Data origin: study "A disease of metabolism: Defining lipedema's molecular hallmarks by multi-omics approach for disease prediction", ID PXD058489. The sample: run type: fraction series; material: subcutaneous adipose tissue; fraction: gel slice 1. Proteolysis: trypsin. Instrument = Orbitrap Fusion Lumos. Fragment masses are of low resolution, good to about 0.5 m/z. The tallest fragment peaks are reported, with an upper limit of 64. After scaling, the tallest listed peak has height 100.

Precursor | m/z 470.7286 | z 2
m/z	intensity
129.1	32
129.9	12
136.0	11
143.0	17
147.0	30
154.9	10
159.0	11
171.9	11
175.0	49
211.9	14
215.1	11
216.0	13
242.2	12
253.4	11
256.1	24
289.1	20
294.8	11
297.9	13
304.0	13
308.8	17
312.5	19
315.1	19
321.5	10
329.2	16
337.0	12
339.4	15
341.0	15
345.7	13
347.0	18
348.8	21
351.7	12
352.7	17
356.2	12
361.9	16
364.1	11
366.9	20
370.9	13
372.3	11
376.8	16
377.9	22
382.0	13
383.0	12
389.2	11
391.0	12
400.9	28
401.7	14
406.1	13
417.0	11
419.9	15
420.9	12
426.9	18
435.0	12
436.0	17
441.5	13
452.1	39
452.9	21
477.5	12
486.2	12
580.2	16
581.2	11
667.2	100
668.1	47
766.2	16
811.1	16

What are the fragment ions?
| m/z | ion |
|---|---|
| 136.0 | Y immonium |
| 147.0 | a2 |
| 175.0 | y1 or b2 |
| 256.1 | b3-H2O |
| 289.1 | y2 |
| 452.1 | y3 |
| 580.2 | y4 |
| 667.2 | y5 |
| 668.1 | y5 13C |
| 766.2 | b7 or y6 |

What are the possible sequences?
SSVSQYNR, probability 99%

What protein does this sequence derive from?
Dedicator of cytokinesis protein 11 (DOCK11, Q5JSL3), residues 1266 to 1273.

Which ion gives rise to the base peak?
The ion y5 accounts for m/z 667.2: the last 5 residues (SQYNR), charge 1+.

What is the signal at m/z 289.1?
The ion observed at m/z 289.1 is y2. It represents the last 2 residues (NR), charge 1+.

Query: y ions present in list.
y2, y3, y4 and y5.